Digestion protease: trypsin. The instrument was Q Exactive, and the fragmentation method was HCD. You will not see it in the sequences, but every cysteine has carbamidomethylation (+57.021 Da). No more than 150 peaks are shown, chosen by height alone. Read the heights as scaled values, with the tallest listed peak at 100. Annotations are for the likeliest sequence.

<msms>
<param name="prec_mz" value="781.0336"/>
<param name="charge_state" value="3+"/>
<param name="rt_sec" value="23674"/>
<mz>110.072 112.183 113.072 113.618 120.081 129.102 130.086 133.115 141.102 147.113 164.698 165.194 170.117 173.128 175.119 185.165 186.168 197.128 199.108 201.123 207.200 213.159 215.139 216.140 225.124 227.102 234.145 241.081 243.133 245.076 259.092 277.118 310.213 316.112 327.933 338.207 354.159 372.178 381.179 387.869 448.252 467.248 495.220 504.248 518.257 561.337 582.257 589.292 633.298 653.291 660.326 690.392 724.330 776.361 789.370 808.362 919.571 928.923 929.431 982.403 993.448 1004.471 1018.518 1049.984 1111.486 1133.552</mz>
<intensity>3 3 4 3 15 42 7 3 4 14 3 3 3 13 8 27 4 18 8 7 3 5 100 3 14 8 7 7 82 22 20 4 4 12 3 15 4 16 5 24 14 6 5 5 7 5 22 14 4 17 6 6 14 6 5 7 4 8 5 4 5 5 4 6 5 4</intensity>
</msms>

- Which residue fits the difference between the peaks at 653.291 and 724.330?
  Observed difference: 71.039. Matching residue: alanine (A). Residue mass: 71.037.

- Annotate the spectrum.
  215.139: a_2; 243.133: b_2; 129.102: y_1-H2O; 582.257: y_5; 259.092: int EE; 653.291: y_6; 372.178: int LEE; 120.081: imm(F); 338.207: b_3-H2O; 589.292: y_6-CH4SO; 225.124: b_2-H2O; 147.113: y_1; 724.330: y_7; 928.923: y_16^2+; 234.145: y_2; 130.086: y_1-NH3; 241.081: int EE-H2O; 518.257: y_5-CH4SO; 1049.984: y_18^2+; 467.248: b_4-H2O; 789.370: y_8-CH4SO; 929.431: y_16^2+ 13C; 993.448: y_17^2+; 381.179: y_3; 495.220: y_4; 354.159: y_7-NH3^2+; 277.118: int FE; 982.403: y_9; 216.140: a_2 13C

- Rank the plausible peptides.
  ELLEEIARFEEEEAASNM(ox)SK (prob. 99%)

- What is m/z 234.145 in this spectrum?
  The ion observed at m/z 234.145 is y_2. It represents the last 2 residues (SK), charge 1+.